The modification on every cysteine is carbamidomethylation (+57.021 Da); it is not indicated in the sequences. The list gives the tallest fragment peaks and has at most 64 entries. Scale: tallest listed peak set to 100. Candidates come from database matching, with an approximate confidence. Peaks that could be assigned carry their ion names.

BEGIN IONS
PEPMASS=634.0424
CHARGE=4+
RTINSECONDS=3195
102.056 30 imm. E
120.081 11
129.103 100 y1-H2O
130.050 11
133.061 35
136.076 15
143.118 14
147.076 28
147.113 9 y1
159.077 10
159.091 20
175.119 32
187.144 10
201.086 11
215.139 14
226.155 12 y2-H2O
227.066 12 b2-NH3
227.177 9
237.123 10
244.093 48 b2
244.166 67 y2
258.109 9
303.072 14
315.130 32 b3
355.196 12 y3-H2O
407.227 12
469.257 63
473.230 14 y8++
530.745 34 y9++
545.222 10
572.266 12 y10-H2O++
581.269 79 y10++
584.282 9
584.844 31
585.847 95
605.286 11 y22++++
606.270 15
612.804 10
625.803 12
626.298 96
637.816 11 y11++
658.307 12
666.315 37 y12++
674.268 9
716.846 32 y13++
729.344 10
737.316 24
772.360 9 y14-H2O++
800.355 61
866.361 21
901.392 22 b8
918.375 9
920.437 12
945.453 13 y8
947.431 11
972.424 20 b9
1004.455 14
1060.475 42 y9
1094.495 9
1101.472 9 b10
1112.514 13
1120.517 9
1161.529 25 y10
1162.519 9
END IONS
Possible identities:
#1 DQALKDDDAETGLTDGEEKEEPK (prob. 99%)
Chemical formula: C103H165N27O47
Theoretical neutral mass: 2532.1351 Da
Cleavages seen: 13 of 22
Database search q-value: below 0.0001
Source protein: Synaptotagmin-1 (SYT1, P21579)
Residues: 116-138
Organism: Homo sapiens
Stretches of unproven order: L4-D8, G16-E21
Another precursor seems to contribute: RQNGQTDFFR (2+, m/z 634.81): 175.119: y1, 469.257: y3, 584.282: y4, 947.431: b8, 1094.495: b9, 1112.514: y9

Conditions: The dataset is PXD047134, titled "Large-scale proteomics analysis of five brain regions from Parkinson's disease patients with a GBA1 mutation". This one is from Homo sapiens. Recorded for this sample: material: brain tissue; clinical group: idiopathic Parkinson's disease. Proteolytic enzyme: trypsin. Recorded with HCD fragmentation (instrument: Q Exactive HF).